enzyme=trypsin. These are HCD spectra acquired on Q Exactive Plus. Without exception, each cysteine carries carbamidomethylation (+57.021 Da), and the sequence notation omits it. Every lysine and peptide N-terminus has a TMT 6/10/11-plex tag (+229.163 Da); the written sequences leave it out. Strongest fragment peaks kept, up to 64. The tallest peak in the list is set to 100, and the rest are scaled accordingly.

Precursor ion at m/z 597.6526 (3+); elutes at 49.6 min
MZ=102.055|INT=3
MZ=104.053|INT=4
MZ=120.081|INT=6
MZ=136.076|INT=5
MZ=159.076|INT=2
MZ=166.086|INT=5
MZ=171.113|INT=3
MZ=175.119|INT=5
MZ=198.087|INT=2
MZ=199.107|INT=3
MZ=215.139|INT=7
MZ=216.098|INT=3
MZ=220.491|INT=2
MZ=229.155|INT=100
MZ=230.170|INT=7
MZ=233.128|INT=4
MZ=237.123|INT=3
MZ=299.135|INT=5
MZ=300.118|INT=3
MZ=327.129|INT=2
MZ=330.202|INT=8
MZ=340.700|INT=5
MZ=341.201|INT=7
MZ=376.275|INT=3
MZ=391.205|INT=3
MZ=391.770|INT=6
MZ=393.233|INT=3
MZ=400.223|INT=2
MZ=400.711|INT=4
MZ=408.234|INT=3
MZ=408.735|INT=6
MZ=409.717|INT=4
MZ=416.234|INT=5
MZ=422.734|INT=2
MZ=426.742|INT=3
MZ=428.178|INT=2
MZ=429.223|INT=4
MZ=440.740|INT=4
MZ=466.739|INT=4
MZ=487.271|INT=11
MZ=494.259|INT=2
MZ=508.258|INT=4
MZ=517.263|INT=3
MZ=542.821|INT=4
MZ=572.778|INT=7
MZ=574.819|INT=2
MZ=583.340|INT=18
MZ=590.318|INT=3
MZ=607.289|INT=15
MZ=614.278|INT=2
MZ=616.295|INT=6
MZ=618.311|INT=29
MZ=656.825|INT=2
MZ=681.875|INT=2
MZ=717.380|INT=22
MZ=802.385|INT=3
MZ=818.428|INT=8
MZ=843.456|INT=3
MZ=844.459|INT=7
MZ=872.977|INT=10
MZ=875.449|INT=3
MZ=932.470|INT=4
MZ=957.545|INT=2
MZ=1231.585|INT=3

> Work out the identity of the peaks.
E immonium 102.055 | M immonium 104.053 | internal TG 159.076 | internal TP-28 171.113 | internal TGG-18 198.087 | internal TP 199.107 | internal IT 215.139 | internal TGG 216.098 | y_2 229.155 | tag ion 230.170 | y_3 330.202 | b_2 416.234 | b_3 487.271 | a_4 590.318 | b_4 618.311 | b_5 717.380 | b_6 818.428 | b_7 875.449 | b_8 932.470 | b_11-18 1231.585

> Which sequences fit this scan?
#1 ADAMVTGGTESVITPL - 0.99

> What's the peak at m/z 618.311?
m/z 618.311 corresponds to b_4, i.e. the first 4 residues (ADAM), charge 1+.

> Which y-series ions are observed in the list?
y2 and y3.